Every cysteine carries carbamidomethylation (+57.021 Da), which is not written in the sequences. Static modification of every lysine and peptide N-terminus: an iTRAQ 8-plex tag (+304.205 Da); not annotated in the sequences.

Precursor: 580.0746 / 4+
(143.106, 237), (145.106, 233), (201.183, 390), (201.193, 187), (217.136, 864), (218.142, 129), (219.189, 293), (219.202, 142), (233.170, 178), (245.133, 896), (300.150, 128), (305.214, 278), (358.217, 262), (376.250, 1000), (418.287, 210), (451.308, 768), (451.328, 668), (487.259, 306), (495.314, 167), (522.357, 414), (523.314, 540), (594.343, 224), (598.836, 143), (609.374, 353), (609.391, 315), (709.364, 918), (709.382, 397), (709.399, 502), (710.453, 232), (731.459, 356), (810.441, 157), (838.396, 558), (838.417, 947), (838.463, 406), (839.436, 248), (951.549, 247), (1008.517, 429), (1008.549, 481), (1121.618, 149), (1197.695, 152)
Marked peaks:
- y2 +AK, 522.36
- y3 +S, 609.39
- y8++, 598.84
- b1 +A, 376.25
- b2 +F, 523.31
- b4 +AD, 709.38
- b5 +E, 838.42
- b7 +LG, 1008.52
- b8 +I, 1121.62
- a2, 495.31
- cleaved tag, 305.21
Peptide: AFADELGIPFLETSAK, probability 0.99
Formula: C93[13C]14H169N23[15N]2O31
Cleavages seen: 8 of 15
Neutral mass: 2316.269 Da

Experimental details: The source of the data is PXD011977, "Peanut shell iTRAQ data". Sampled organism(s): Arachis hypogaea. Experimental condition: run type: fraction series; material: shell; extract: high-pH reversed-phase peptide fraction; itraq channels: mixed treatment conditions. Peptides were generated by digestion with trypsin. Instrument of acquisition: TripleTOF 5600.